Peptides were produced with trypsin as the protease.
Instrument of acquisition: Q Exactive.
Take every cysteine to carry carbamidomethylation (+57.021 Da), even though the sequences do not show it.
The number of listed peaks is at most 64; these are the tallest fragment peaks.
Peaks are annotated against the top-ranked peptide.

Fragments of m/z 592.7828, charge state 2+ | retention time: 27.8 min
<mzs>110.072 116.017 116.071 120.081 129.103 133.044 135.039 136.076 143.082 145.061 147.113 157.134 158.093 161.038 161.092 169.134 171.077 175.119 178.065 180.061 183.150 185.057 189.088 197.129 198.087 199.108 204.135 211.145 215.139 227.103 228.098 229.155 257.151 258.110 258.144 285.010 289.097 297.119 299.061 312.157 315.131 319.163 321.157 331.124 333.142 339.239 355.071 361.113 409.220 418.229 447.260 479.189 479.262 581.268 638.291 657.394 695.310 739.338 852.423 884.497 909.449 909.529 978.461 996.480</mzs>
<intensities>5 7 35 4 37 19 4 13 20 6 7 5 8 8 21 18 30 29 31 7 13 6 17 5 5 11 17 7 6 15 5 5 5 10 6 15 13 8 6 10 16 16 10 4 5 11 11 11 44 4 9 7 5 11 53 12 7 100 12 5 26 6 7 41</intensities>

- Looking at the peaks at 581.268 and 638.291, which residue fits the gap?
  The match is glycine (G): gap 57.023, residue mass 57.021.

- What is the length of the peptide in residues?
  It has 12 residues.

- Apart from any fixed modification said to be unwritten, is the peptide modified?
  No modification to report.

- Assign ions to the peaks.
  y1 175.119, y3 409.220, y5 581.268, y6 638.291, y7 739.338, y8 852.423, y9 909.449, y10 996.480, b2 189.088, b4 333.142, y1-NH3 158.093, y2-NH3 321.157, y10-H2O 978.461, b2-H2O 171.077, b3-H2O 258.110, b4-H2O 315.131, a2 161.092, int SG 145.061, int LT-H2O 197.129, int LT 215.139, int SGL 258.144, int TGGD 331.124, imm. Y 136.076

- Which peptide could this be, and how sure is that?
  {"STSGLTGGDAYR": "99%"}

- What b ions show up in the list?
  b2 and b4.

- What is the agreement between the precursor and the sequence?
  theoretical_mz=592.7807; error=+3.5 ppm.

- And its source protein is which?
  L-serine dehydratase (HMPREF9195_01970, A0AA87NL70, Treponema medium), residues 65 to 76.

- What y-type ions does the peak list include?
  y1, y3, y5, y6, y7, y8, y9 and y10.